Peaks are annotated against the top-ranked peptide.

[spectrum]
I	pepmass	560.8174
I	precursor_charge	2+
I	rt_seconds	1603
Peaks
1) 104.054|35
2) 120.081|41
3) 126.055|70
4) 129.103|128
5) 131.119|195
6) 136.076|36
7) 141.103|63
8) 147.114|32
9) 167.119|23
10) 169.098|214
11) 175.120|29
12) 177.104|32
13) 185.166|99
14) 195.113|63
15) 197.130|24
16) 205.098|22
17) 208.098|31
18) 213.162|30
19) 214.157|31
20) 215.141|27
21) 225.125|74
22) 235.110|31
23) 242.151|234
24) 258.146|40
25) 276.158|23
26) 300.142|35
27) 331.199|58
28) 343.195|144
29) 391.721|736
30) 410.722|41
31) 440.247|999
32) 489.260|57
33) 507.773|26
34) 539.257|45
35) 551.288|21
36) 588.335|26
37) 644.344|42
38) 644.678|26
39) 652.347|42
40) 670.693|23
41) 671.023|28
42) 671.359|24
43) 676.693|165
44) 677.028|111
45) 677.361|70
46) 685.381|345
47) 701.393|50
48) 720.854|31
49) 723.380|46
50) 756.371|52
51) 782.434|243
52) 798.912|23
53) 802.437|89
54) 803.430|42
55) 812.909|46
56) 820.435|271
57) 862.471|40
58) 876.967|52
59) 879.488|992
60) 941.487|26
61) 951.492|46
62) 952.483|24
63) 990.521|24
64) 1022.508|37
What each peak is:
int PP-CO: 167.119
y1: 175.120
int PP: 195.113
int PV: 197.130
a2: 214.157
b2-NH3: 225.125
b2: 242.151
y6++: 343.195
y7++: 391.721
y8++: 440.247
y4: 489.260
y6: 685.381
y7: 782.434
y8: 879.488
y9-NH3: 990.521
Candidates, best first:
* LQPPPVGAWR 0.98
Modifications: none
Chemical formula: C53H81N15O12
Calculated monoisotopic mass: 1119.6189 Da
Precursor mass error: +1.2 ppm
Explained intensity: 59%
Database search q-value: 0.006
Source protein: DUF4139 domain-containing protein (DVU_0631, Q72EE7)
Protein positions: 273-282
Taxon: Nitratidesulfovibrio vulgaris
Precursor neutral mass: 1119.620 Da
Residues whose order the peaks leave open: L1-Q2, P5-V6, G7-W9

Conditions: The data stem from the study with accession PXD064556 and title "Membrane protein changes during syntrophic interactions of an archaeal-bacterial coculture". Species in the dataset: Nitratidesulfovibrio vulgaris str. Hildenborough and Methanococcus maripaludis S2. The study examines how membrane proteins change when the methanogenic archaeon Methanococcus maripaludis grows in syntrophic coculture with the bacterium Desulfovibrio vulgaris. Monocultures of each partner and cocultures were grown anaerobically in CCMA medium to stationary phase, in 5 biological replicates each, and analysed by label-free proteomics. The sample was digested using trypsin. Recorded with HCD fragmentation (instrument: Orbitrap Exploris 480).